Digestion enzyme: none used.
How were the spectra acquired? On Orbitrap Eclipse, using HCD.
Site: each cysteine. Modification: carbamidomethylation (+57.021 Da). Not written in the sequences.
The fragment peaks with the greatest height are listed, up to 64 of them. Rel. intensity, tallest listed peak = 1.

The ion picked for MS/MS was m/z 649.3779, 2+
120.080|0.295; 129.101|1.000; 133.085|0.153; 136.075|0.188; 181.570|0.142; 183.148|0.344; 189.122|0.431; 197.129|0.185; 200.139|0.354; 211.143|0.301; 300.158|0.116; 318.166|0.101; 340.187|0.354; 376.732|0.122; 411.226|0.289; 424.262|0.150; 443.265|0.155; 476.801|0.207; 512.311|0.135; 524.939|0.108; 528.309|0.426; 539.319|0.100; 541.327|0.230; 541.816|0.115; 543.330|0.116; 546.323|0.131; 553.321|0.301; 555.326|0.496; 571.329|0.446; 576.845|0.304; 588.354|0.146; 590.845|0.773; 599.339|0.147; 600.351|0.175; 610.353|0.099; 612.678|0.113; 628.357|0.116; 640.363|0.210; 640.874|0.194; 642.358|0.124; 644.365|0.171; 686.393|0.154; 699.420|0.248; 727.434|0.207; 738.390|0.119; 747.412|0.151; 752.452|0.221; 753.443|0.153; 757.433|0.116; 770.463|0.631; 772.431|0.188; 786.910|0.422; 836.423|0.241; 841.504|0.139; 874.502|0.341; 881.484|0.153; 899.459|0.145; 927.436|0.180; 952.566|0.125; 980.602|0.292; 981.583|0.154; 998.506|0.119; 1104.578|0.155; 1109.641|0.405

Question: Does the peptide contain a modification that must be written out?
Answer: Yes. On the peptide: cyclisation to pyroglutamate on the N-terminus.

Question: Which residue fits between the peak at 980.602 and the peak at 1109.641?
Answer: A difference of 129.039 is observed; it matches glutamate (E), residue mass 129.043.

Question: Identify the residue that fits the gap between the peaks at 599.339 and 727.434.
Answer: Peak-to-peak difference 128.095; matches lysine (K), residue mass 128.095.

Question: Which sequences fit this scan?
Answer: (-17.03)-QLAKFKAPLEAV
Confidence: 99%

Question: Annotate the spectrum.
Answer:
590.845: b11^2
770.463: b7
555.326: b10^2
571.329: b5
189.122: y2
528.309: y5
1109.641: b10
340.187: internal-PLE
874.502: y8
553.321: b5-H2O
120.080: Imm-F
980.602: b9
411.226: internal-APLE
699.420: b6
752.452: b7-H2O
640.363: parent-H2O^2
727.434: y7
640.874: parent-NH3^2
197.129: a2
753.443: b7-NH3
424.262: b4
599.339: y6
546.323: b10-H2O^2
376.732: b7-H2O^2
543.330: a5
300.158: y3-H2O
318.166: y3

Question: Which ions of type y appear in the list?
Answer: y2, y3, y5, y6, y7 and y8.

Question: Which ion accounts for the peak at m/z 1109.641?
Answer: m/z 1109.641 is due to b10, that is, the first 10 residues (QLAKFKAPLE), charge 1+.

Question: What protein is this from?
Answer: Secretoglobin family 1D member 1 (SCGB1D1, O95968), residues 45 to 56.

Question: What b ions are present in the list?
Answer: b4, b5, b6, b7, b9, b10 and b11.